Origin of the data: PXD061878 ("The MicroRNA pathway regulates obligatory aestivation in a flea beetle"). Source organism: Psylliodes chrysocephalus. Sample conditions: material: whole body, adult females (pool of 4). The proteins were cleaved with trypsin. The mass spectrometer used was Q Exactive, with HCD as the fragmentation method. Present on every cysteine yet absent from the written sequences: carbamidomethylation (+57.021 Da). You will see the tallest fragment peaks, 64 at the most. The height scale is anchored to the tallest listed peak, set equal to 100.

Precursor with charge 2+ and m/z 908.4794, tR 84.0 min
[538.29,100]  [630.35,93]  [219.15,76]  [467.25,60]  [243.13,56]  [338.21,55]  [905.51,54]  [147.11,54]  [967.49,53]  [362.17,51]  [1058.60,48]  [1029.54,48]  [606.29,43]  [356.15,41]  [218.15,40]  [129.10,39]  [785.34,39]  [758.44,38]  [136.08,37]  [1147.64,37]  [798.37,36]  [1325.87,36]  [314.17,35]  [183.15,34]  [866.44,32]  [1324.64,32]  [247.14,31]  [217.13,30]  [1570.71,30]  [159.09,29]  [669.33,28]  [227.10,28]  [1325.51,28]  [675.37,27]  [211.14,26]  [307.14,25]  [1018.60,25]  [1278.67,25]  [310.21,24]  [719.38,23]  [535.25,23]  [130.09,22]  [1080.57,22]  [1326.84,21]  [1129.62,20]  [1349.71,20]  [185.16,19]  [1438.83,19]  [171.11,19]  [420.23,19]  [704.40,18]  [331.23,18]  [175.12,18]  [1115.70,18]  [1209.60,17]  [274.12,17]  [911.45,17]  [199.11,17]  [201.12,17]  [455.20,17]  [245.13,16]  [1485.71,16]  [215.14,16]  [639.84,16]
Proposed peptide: (pyro)-QLLEAMELFKPSDIAK - 99%
PTMs: cyclisation to pyroglutamate on the N-terminus
Intensity explained: 47%
Cleavages seen: 11 of 15
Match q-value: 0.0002
From protein: Serine/threonine-protein phosphatase 4 regulatory subunit 1 (PSYICH_LOCUS6583, A0A9P0GE65)
Organism: Psylliodes chrysocephalus
Peak assignments: 147.11 (y1), 218.15 (y2), 331.23 (y3), 630.35 (y6), 758.44 (y7), 905.51 (y8), 1018.60 (y9), 1147.64 (y10), 1278.67 (y11), 639.84 (y11++), 1349.71 (y12), 675.37 (y12++), 338.21 (b3), 467.25 (b4), 538.29 (b5), 669.33 (b6), 798.37 (b7), 911.45 (b8), 1485.71 (b13), 129.10 (y1-H2O), 130.09 (y1-NH3), 201.12 (y2-NH3), 1129.62 (y10-H2O), 310.21 (a3), 215.14 (LE-CO internal), 243.13 (LE internal), 314.17 (LEA internal)
Another precursor seems to contribute: VFDMDELTFIADLCK (2+, m/z 908.93): 247.14 (b2), 307.14 (y2), 362.17 (b3), 420.23 (y3), 535.25 (y4), 606.29 (y5), 719.38 (y6), 866.44 (y7), 967.49 (y8), 1324.64 (y11), 1570.71 (y13)